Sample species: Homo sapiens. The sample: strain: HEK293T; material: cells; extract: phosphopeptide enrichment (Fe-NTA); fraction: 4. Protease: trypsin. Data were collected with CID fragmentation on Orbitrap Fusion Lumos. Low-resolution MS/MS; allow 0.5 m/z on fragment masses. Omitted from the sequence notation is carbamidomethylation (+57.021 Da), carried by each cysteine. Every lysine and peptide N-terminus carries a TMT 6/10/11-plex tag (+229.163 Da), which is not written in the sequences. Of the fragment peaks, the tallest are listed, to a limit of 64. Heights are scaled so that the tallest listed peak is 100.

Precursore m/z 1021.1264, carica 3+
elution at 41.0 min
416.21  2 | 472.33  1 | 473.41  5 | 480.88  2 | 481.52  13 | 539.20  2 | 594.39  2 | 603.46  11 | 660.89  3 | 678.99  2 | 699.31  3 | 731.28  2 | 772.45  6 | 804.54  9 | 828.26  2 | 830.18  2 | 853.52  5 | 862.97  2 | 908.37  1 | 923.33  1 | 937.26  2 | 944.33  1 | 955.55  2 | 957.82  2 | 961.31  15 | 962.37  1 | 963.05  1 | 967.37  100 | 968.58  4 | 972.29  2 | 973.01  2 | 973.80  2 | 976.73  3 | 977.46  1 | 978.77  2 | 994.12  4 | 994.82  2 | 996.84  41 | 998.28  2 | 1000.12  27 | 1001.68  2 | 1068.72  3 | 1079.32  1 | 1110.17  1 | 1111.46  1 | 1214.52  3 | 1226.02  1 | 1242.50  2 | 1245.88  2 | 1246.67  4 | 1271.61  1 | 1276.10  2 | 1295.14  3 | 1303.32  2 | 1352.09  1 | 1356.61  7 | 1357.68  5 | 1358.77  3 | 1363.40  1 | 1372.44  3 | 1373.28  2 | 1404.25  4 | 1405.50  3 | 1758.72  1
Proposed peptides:
#1 EGPGEEHFEDM(+15.99)AS(+79.97)DEDMKPK	99%
Modifications: oxidation on M11 and phosphorylation on S13
Molecular formula: C118[13C]12H201N27[15N]3O48PS2
Calculated monoisotopic mass: 3060.3702 Da
Precursor error: -4.2 ppm
Bond coverage: 7 of 19
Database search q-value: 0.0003
Source protein: AT-rich interactive domain-containing protein 3A (ARID3A, Q99856)
Taxon: Homo sapiens
Measured neutral mass: 3060.357 Da
Residues the ladder does not order: E1-E5, H7-D10, M11-S13, E15-D16, M17-K18, P19-K20
Peak annotations:
416.21  2 <?> | 472.33  1 <?> | 473.41  5 <y2> | 480.88  2 <?> | 481.52  13 <y4++> | 539.20  2 <?> | 594.39  2 <?> | 603.46  11 <y6++> | 660.89  3 <y7++> | 678.99  2 <?> | 699.31  3 <b5> | 731.28  2 <?> | 772.45  6 <?> | 804.54  9 <y10-H3PO4++> | 828.26  2 <b6> | 830.18  2 <?> | 853.52  5 <y10++> | 862.97  2 <?> | 908.37  1 <?> | 923.33  1 <?> | 937.26  2 <?> | 944.33  1 <?> | 955.55  2 <?> | 957.82  2 <?> | 961.31  15 <y4> | 962.37  1 <y4 M+1> | 963.05  1 <?> | 967.37  100 <y12-NH3++> | 968.58  4 <?> | 972.29  2 <?> | 973.01  2 <?> | 973.80  2 <?> | 976.73  3 <?> | 977.46  1 <?> | 978.77  2 <?> | 994.12  4 <?> | 994.82  2 <?> | 996.84  41 <?> | 998.28  2 <?> | 1000.12  27 <y13-H3PO4++> | 1001.68  2 <?> | 1068.72  3 <y14-H3PO4++> | 1079.32  1 <?> | 1110.17  1 <?> | 1111.46  1 <?> | 1214.52  3 <?> | 1226.02  1 <?> | 1242.50  2 <?> | 1245.88  2 <b18-H3PO4++> | 1246.67  4 <?> | 1271.61  1 <?> | 1276.10  2 <?> | 1295.14  3 <?> | 1303.32  2 <y19-H3PO4++> | 1352.09  1 <?> | 1356.61  7 <b10> | 1357.68  5 <b10 M+1> | 1358.77  3 <?> | 1363.40  1 <?> | 1372.44  3 <?> | 1373.28  2 <?> | 1404.25  4 <?> | 1405.50  3 <?> | 1758.72  1 <b14-H3PO4>